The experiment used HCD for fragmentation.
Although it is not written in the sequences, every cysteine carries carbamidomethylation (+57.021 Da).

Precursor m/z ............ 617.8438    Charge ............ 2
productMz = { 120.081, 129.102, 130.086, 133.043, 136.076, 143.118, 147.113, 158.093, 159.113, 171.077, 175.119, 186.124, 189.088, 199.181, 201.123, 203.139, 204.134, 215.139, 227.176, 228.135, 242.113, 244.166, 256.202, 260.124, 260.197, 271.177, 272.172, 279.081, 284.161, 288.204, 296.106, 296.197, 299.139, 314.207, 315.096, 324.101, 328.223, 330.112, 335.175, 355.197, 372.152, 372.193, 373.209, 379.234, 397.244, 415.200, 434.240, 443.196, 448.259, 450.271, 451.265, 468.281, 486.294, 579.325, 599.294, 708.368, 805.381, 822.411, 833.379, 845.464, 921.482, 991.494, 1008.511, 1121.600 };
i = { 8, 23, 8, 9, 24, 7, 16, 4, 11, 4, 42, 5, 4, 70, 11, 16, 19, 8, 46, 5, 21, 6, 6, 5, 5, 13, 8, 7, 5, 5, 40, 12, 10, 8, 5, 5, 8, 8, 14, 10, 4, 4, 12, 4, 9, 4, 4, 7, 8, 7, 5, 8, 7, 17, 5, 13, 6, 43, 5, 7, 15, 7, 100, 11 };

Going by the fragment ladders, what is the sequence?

At charge 2+, a precursor m/z of 617.8438 gives a neutral mass of 1233.673 Da.

y series | from C-terminus | start H2O + H+ (19.018):
y1 175.119: +156.101 = R
y2 288.204: +113.085 = L/I
y3 451.265: +163.061 = Y
y4 579.325: +128.060 = Q
y5 708.368: +129.043 = E
y6 822.411: +114.043 = N
y7 921.482: +99.071 = V
y8 1008.511: +87.029 = S
y9 1121.600: +113.089 = L/I
Subtracting the last y ion from MH+: 113.08 = L/I

Beginning at a proton (1.007), read the b ions from the N-terminus:
b2 227.176: +226.169 = perhaps L/I + L/I
b3 314.207: +87.031 = S

It matches LLSVNEQYIR, which is 1233.672 Da by calculation. These steps cannot tell L from I.

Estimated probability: 99%
Fragment matches: 136.076 -> imm. Y | 158.093 -> y1-NH3 | 175.119 -> y1 | 199.181 -> a2 | 201.123 -> int LS | 227.176 -> b2 | 271.177 -> y2-NH3 | 288.204 -> y2 | 296.197 -> b3-H2O | 314.207 -> b3 | 372.152 -> int NEQ | 434.240 -> y3-NH3 | 451.265 -> y3 | 579.325 -> y4 | 708.368 -> y5 | 805.381 -> y6-NH3 | 822.411 -> y6 | 921.482 -> y7 | 991.494 -> y8-NH3 | 1008.511 -> y8 | 1121.600 -> y9